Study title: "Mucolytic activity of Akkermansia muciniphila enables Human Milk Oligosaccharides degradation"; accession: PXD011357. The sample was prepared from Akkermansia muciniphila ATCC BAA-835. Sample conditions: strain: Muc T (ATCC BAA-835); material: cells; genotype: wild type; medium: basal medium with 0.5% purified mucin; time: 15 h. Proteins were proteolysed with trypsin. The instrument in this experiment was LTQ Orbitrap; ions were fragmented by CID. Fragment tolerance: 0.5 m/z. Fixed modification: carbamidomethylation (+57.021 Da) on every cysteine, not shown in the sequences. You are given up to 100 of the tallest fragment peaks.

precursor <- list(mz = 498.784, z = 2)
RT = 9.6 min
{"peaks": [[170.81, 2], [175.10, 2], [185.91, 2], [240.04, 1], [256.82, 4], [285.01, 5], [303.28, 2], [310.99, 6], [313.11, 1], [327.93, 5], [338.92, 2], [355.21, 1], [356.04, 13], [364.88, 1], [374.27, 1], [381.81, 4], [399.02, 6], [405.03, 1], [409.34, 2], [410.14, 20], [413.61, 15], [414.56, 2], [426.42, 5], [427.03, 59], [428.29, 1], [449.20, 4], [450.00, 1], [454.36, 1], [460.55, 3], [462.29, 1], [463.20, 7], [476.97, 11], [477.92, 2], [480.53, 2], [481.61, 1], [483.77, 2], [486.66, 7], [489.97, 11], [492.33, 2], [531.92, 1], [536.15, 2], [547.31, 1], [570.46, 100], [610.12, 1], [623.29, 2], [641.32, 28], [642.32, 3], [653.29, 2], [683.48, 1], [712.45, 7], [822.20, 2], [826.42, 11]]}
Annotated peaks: b3 (285.01), b4 (356.04), b5-NH3 (410.14), y8++ (413.61), b5 (427.03), y9++ (449.20), p-H2O++ (489.97), y5 (570.46), b7 (623.29), y6 (641.32), y6 13C (642.32), y7 (712.45), y8 (826.42)
Interpretation: VANAAPVAQR (confidence 99%)
PTMs: none
Chemical formula: C42H73N15O13
Calculated mass: 995.5512 Da
Intensity explained: 73%
Cleavages seen: 6 of 9
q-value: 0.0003
Protein match: exo-alpha-sialidase (Amuc_1835, B2UN42)
Measured neutral mass: 995.553 Da
Order taken from the database: P6-V7, A8-R10